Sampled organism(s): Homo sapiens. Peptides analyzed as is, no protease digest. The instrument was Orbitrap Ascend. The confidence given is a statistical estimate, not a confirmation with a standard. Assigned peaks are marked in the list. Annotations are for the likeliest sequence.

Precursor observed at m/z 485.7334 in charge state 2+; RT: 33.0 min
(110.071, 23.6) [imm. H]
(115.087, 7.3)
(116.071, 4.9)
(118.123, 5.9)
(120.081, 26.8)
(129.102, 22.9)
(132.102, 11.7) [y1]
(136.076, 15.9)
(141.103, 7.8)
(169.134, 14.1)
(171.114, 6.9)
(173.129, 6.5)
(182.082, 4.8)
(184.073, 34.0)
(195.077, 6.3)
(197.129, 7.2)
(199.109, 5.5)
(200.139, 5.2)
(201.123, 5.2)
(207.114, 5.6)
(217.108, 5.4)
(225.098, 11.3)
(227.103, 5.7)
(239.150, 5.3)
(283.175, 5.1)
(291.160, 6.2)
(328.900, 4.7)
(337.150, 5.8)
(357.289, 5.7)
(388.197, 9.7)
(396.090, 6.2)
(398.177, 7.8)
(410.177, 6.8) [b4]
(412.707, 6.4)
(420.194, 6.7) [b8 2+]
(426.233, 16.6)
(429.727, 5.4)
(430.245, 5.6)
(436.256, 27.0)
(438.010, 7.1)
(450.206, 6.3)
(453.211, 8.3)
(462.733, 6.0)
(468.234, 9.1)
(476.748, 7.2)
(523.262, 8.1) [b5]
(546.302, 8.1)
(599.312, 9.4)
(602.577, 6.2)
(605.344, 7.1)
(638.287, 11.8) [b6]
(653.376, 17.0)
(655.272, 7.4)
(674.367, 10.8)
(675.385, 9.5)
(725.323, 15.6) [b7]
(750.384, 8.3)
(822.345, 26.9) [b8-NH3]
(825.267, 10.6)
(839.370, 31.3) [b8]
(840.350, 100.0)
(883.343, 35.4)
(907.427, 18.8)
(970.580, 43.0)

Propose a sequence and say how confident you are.
1. GQSHLDSNI (0.98)

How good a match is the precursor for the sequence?
The calculated m/z equals 485.7331; accordingly, the error equals +0.7 ppm.

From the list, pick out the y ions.
y1.